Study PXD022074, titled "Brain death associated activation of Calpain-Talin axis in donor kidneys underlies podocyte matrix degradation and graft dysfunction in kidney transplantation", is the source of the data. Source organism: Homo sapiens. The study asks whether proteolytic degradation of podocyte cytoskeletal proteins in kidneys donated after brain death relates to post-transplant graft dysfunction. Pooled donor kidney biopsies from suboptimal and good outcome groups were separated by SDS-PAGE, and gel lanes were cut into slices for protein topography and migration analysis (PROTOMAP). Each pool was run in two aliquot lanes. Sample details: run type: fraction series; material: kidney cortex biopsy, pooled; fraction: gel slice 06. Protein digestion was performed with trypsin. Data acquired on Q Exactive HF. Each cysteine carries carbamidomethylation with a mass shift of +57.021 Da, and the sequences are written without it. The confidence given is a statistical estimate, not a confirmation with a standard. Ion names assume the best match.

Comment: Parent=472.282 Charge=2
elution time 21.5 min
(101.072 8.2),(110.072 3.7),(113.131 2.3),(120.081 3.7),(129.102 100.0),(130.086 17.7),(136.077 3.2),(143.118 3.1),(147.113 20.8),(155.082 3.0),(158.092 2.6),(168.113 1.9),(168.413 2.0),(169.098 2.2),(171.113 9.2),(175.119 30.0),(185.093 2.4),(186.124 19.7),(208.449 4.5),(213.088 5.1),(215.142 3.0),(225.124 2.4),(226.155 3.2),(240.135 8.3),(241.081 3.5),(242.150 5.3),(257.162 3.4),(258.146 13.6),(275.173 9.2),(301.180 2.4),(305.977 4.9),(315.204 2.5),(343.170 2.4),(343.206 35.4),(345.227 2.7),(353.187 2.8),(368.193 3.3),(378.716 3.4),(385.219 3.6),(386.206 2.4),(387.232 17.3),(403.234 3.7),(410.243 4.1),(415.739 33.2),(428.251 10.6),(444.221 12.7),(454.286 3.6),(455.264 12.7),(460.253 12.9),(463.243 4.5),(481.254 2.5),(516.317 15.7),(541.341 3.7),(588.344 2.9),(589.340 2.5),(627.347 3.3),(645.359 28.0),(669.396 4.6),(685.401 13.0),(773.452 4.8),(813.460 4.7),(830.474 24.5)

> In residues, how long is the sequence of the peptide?
8 amino acid residues.

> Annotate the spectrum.
147.113 is y1, 275.173 is y2, 403.234 is y3, 516.317 is y4, 645.359 is y5, 773.452 is y6, 387.232 is y6(2+), 830.474 is y7, 415.739 is y7(2+), 171.113 is b2, 428.251 is b4, 541.341 is b5, 669.396 is b6, 129.102 is y1-H2O, 130.086 is y1-NH3, 257.162 is y2-H2O, 258.146 is y2-NH3, 385.219 is y3-H2O, 386.206 is y3-NH3, 627.347 is y5-H2O, 378.716 is y6-NH3(2+), 813.460 is y7-NH3, 410.243 is b4-H2O, 143.118 is a2, 186.124 is int(GK), 242.150 is int(LQ), 101.072 is immonium Q

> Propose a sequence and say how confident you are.
1. LGKELQQK, probability 99%